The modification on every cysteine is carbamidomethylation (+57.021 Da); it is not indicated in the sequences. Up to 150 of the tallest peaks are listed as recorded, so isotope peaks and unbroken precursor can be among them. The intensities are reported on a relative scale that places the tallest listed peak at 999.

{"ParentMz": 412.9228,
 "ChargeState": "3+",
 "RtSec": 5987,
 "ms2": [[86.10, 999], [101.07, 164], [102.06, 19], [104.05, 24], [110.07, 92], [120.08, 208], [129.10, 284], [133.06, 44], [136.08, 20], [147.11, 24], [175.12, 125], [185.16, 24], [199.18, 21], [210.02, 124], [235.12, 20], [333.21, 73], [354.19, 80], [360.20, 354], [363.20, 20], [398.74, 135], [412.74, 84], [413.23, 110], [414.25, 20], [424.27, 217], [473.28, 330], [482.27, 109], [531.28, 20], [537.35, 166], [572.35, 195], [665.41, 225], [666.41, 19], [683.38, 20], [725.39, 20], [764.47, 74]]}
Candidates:
1) ARPVLQVLGQR 99%
Formula: C54H97N19O14
Calculated mass: 1235.7462 Da
Intensity explained: 69%
Backbone bonds with an ion: 6 of 10
From protein: 3-hydroxyisobutyrate dehydrogenase family protein (PP_1143, Q88NR2)
Residues: 152-162
Order not shown by the fragments: A1-V4, G9-Q10
Fragment assignments: Imm-L/I at 86.10, y3 at 360.20, y4 at 473.28, b6 at 665.41, b4 at 424.27, y5 at 572.35, b5 at 537.35, Imm-Q at 101.07, y7-NH3^2+ at 398.74, y1 at 175.12, b7 at 764.47, b6^2+ at 333.21, y6-NH3 at 683.38, b6 M+1 at 666.41

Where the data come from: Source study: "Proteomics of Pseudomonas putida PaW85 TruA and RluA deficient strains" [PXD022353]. The sample was taken from Pseudomonas putida KT2440. The sample: strain: PaW85 (KT2440 isogenic); material: whole cells; genotype: wild type; medium: M9 glucose + casamino acids; time: mid-log phase. Proteins were digested with trypsin. MS instrument: LTQ Orbitrap XL.